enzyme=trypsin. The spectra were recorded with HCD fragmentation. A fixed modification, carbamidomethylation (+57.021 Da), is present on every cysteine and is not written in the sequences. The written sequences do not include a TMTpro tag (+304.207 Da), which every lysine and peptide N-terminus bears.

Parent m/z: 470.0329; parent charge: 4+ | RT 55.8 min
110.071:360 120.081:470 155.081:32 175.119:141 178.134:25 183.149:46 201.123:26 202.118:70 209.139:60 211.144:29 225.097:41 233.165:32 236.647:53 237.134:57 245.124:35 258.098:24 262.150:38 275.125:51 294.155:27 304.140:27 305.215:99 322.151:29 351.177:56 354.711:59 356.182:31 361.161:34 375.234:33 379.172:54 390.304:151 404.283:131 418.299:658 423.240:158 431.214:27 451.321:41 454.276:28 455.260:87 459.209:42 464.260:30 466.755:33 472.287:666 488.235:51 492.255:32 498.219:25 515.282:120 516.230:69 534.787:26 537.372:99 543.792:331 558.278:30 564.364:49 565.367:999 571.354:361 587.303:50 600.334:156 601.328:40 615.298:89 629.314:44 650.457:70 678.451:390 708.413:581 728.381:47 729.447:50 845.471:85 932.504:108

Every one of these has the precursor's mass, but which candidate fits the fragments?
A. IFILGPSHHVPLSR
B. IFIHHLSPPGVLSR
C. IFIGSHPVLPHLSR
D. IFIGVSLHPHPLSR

Answer: A, IFILGPSHHVPLSR.

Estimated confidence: 0.99
Fragment matches:
m/z 110.07: H immonium
m/z 120.08: F immonium
m/z 155.08: internal GP
m/z 175.12: y1
m/z 183.15: internal PL-CO
m/z 201.12: internal LS
m/z 209.14: internal HV-CO
m/z 211.14: internal PL
m/z 225.10: internal SH
m/z 236.65: y4 2+
m/z 237.13: internal HV
m/z 245.12: y2-NH3
m/z 262.15: y2
m/z 275.13: internal HH
m/z 304.14: internal PSH-H2O
m/z 305.22: whole tag
m/z 322.15: internal PSH
m/z 354.71: y6 2+
m/z 375.23: y3
m/z 379.17: internal GPSH
m/z 390.30: a1
m/z 418.30: b1
m/z 423.24: y7 2+
m/z 454.28: y4-H2O
m/z 455.26: y4-NH3
m/z 459.21: internal PSHH
m/z 466.76: y8 2+
m/z 472.29: y4
m/z 515.28: y9 2+
m/z 534.79: y10-H2O 2+
m/z 537.37: a2
m/z 543.79: y10 2+
m/z 558.28: internal PSHHV
m/z 565.37: b2
m/z 571.35: y5
m/z 600.33: y11 2+
m/z 650.46: a3
m/z 678.45: b3
m/z 708.41: y6
m/z 845.47: y7
m/z 932.50: y8